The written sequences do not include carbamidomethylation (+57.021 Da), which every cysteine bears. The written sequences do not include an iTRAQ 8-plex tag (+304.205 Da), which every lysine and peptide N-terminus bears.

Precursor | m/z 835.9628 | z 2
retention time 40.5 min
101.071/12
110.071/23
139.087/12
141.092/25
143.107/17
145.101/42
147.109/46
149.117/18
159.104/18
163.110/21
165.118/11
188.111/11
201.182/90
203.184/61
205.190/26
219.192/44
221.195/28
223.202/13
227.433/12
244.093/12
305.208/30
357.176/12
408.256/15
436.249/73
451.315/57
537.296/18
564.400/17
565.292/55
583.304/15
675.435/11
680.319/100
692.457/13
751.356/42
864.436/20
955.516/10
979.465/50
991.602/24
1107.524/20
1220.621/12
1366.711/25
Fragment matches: 101.071: immonium Q, 305.208: cleaved tag, 408.256: a1, 436.249: b1, 451.315: y1, 537.296: a2, 564.400: y2, 565.292: b2, 675.435: y3-NH3, 680.319: b3, 692.457: y3, 979.465: b6, 991.602: y6, 1107.524: b7
Rank 1: MEDEIGQLK
Certainty: 55%
Alternative assignments: MEDEIQGLK (prob. 15%)
Two adjacent residues could be the other way round.
Measured neutral mass: 1669.911 Da

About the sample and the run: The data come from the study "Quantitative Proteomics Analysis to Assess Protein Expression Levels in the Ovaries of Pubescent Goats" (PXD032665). Sampled organism(s): Capra hircus. The sample: strain: Anhui white goat; material: ovary; itraq mix: prepubertal and pubertal ovaries. Cleaved with trypsin. Recorded on Q Exactive HF.